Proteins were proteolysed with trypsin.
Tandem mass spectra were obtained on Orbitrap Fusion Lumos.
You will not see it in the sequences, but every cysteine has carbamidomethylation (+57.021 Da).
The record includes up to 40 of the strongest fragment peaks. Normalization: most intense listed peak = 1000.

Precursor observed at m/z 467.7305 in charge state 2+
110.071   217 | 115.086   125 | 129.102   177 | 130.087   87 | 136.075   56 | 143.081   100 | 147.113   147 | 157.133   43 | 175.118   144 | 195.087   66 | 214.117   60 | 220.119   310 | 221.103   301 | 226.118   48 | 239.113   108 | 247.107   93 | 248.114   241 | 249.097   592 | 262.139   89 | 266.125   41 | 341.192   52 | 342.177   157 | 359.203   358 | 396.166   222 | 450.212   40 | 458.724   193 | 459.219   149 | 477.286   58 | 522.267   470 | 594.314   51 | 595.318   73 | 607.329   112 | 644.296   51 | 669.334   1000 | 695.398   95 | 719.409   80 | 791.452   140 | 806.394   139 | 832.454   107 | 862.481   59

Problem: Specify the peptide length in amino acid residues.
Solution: A total of 7 residues.

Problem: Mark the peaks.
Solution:
mz,ion
175.118,y1
359.203,y3
522.267,y4
669.334,y5
806.394,y6
266.125,b2
341.192,y3-H2O
342.177,y3-NH3
248.114,b2-H2O
249.097,b2-NH3
396.166,b3-NH3
458.724,p-H2O++
459.219,p-NH3++
110.071,immonium H
136.075,immonium Y

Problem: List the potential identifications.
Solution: QHFYPSR
ID confidence: 99%

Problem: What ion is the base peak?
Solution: What appears at m/z 669.334 is y5, namely the last 5 residues (FYPSR), charge 1+.

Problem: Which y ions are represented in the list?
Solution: y1, y3, y4, y5 and y6.

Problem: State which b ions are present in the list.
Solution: b2.